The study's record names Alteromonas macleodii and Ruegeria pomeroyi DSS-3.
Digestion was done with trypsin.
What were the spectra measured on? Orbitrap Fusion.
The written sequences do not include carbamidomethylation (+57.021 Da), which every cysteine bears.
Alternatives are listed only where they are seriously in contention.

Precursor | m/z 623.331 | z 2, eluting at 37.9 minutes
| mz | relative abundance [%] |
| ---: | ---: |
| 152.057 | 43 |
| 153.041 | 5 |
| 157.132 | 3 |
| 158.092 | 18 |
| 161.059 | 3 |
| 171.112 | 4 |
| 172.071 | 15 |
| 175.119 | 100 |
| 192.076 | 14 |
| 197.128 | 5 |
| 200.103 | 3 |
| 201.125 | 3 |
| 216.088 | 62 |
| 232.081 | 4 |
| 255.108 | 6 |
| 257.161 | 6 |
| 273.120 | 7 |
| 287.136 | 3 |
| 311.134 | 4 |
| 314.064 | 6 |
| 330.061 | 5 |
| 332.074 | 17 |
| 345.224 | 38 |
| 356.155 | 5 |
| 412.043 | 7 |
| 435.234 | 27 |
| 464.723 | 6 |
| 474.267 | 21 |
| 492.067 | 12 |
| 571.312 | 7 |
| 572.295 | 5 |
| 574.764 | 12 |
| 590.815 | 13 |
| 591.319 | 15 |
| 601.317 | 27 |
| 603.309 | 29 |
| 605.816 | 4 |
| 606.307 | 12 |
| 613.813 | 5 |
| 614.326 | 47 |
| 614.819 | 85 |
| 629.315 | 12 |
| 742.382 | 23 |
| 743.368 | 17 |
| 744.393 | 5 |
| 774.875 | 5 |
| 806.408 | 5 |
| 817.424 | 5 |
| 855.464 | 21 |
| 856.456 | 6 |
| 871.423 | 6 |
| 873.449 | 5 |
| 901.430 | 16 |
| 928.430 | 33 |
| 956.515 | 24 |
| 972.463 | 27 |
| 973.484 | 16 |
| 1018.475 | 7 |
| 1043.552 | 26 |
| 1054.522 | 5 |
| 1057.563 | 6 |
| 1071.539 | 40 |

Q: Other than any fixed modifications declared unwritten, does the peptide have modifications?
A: None to report.

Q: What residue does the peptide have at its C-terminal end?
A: It is arginine (R).

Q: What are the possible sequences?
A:
#1 NGTTLREEAVR [0.99]

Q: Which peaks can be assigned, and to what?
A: y1-NH3 (158.09); AV internal (171.11); b2 (172.07); y1 (175.12); b3-H2O (255.11); y2-NH3 (257.16); b3 (273.12); y3 (345.22); b4-H2O (356.16); y4 (474.27); y5 (603.31); precursor-H2O 2+ (614.33); precursor-NH3 2+ (614.82); y6-NH3 (742.38); y7-NH3 (855.46); b8 (901.43); y8-NH3 (956.52); a10 (1043.55); b10-NH3 (1054.52); y9-NH3 (1057.56); b10 (1071.54)

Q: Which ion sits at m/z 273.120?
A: Ion b3 is the peak at m/z 273.120: the first 3 residues (NGT), charge 1+.

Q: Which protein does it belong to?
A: Fumarate hydratase class II (fumC, Q5LS64, Ruegeria pomeroyi), residues 431 to 441.

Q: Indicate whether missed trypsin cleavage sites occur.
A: Missed after R6; count 1.

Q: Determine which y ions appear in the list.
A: y1, y3, y4 and y5.